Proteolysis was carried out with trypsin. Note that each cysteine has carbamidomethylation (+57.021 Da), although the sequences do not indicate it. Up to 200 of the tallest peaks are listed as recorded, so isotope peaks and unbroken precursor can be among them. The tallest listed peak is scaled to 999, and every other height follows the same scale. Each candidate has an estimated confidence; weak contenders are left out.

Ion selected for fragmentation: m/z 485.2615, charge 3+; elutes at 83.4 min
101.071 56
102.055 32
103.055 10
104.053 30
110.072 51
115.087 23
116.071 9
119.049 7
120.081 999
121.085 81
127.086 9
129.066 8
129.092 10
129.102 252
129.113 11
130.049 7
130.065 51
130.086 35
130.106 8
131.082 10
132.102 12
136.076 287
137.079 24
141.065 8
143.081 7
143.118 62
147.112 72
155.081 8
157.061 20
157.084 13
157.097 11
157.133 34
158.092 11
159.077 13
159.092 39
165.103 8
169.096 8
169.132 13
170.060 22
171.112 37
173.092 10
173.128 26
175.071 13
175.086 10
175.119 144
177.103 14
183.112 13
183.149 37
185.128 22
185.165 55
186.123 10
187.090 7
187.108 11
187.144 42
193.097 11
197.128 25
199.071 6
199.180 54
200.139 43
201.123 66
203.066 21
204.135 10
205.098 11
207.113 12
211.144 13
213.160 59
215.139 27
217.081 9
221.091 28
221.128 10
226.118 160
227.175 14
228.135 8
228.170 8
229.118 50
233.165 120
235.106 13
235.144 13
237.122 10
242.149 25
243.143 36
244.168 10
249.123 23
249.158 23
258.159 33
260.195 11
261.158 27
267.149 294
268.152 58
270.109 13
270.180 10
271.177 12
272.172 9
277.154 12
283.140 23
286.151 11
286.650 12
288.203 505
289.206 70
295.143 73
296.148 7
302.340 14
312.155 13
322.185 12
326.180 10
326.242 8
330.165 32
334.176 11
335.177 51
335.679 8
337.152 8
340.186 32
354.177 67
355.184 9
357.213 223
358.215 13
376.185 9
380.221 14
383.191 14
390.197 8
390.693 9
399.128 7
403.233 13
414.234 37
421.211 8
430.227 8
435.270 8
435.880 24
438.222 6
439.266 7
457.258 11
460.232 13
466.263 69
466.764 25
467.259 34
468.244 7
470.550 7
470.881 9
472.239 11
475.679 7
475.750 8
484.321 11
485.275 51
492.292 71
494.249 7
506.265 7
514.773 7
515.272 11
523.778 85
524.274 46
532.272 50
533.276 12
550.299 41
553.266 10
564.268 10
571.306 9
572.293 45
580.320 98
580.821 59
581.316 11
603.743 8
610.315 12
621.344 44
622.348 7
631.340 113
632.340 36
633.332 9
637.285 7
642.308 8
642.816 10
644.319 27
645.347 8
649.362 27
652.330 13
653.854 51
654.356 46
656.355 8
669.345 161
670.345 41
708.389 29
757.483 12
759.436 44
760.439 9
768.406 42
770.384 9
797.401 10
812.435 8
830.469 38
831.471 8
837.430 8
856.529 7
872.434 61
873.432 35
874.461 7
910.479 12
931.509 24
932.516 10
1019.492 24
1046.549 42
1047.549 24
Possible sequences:
1. FFIDTAKVEDIR [99%]
Modifications: none
Chemical formula: C67H104N16O20
Cleavages seen: 11 of 11
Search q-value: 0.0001
Measured neutral mass: 1452.763 Da
Peak assignments: 175.12 is y1 | 288.20 is y2 | 403.23 is y3 | 532.27 is y4 | 631.34 is y5 | 759.44 is y6 | 380.22 is y6^2+ | 830.47 is y7 | 931.51 is y8 | 466.26 is y8^2+ | 1046.55 is y9 | 523.78 is y9^2+ | 580.32 is y10^2+ | 653.85 is y11^2+ | 295.14 is b2 | 158.09 is y1-17 | 271.18 is y2-17 | 457.26 is y8-18^2+ | 514.77 is y9-18^2+ | 571.31 is y10-18^2+ | 645.35 is y11-17^2+ | 267.15 is a2 | 155.08 is internal TA-18 | 173.09 is internal TA | 199.07 is internal DT-18 | 200.14 is internal AK | 201.12 is internal ID-28 | 217.08 is internal DT | 228.17 is internal KV | 229.12 is internal ID | 233.17 is internal FI-28 | 261.16 is internal FI | 312.16 is internal IDT-18 | 330.17 is internal IDT | 357.21 is internal KVE | 376.19 is internal FID | 472.24 is internal KVED | 102.06 is immonium E | 120.08 is immonium F | 129.11 is immonium R | 121.09 is immonium F iso1 | 268.15 is a2 iso1 | 289.21 is y2 iso1 | 296.15 is b2 iso1 | 358.22 is internal KVE iso1 | 466.76 is y8^2+ iso1 | 524.27 is y9^2+ iso1 | 533.28 is y4 iso1 | 580.82 is y10^2+ iso1 | 632.34 is y5 iso1 | 654.36 is y11^2+ iso1 | 760.44 is y6 iso1 | 831.47 is y7 iso1 | 932.52 is y8 iso1 | 1047.55 is y9 iso1